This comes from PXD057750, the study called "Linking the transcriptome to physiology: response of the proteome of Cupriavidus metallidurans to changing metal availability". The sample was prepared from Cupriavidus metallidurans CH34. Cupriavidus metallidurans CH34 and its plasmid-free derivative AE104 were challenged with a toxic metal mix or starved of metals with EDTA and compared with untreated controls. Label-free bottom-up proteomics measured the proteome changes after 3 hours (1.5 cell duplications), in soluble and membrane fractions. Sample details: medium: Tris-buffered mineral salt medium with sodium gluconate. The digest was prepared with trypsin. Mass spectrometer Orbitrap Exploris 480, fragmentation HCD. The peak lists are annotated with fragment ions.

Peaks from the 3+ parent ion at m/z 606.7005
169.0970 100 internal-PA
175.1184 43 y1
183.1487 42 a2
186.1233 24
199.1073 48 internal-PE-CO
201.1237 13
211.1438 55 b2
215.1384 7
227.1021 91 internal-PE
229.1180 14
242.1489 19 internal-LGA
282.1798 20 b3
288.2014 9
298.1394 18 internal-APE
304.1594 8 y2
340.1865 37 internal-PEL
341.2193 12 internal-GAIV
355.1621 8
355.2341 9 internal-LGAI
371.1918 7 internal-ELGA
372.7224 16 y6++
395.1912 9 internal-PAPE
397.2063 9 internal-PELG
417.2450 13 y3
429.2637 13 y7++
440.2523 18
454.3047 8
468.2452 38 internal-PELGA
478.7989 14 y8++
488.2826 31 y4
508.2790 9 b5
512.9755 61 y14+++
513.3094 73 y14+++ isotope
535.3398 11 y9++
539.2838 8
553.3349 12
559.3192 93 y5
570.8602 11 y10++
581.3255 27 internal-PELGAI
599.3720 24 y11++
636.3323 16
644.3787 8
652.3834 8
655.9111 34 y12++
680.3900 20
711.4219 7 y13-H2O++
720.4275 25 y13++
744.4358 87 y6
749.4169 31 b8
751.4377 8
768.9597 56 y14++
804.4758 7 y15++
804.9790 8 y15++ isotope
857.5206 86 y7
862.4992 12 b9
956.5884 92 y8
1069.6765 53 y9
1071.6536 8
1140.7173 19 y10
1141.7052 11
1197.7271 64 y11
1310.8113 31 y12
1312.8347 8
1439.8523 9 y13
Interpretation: IPAPELGAIVIK(cam)AALER, probability 90%
Mods: carbamidomethylation on K12; Chemical formula: C83H144N22O23; Theoretical neutral mass: 1817.0775 Da; Error: +1.2 ppm; Matched intensity: 88%; Bond coverage: 15 of 16; Organism: Cupriavidus metallidurans; Neutral mass: 1817.080 Da